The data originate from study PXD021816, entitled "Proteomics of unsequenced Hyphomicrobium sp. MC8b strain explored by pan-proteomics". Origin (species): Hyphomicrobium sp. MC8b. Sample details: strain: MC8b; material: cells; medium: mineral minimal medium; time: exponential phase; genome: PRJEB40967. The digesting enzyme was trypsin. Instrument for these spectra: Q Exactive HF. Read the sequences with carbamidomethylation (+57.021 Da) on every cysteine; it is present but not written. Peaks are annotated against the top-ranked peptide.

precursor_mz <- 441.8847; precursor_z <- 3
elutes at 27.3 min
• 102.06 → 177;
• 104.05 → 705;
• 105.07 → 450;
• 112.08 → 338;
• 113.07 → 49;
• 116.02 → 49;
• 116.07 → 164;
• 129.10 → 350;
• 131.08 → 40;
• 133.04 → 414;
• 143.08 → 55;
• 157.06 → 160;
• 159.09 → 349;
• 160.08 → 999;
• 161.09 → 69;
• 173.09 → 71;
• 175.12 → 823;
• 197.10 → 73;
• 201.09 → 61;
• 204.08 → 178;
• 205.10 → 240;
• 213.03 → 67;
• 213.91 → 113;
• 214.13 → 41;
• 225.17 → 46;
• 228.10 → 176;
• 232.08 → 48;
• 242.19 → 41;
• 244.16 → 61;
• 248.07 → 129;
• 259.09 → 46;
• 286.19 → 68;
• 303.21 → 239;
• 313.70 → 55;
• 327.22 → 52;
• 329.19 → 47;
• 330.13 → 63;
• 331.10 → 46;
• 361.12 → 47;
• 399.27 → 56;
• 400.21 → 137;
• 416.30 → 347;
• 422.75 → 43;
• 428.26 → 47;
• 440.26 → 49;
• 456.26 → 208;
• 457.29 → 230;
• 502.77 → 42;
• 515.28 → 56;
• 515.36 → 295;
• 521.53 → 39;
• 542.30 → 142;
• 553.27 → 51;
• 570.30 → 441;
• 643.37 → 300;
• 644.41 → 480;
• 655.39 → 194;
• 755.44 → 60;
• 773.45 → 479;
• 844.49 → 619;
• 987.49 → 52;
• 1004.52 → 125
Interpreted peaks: 102.06: imm. E, 104.05: imm. M, 133.04: imm. C(cam), 173.09: AE-CO internal, 175.12: y1, 201.09: AE internal, 204.08: CA-CO internal, 205.10: a2, 232.08: CA internal, 242.19: LK internal, 248.07: SC internal, 259.09: EE internal, 286.19: y2-NH3, 303.21: y2, 313.70: y5-H2O^2, 330.13: AEE internal, 361.12: CAE internal, 399.27: y3-NH3, 416.30: y3, 422.75: y7^2, 502.77: y8^2, 515.36: y4, 644.41: y5, 755.44: y6-H2O, 773.45: y6, 844.49: y7, 987.49: y8-NH3, 1004.52: y8
Candidates:
1) MTSCAEEVLKR, very high, 99%
Calculated mass: 1322.6323 Da; Error: +0.0 ppm; Matched intensity: 51%
Probable second peptide in the scan: RLGENIWGRPK/3 at m/z 442.59, with 244.16: y2, 327.22: b3, 456.26: b4, 457.29: y4, 570.30: b5, 643.37: y5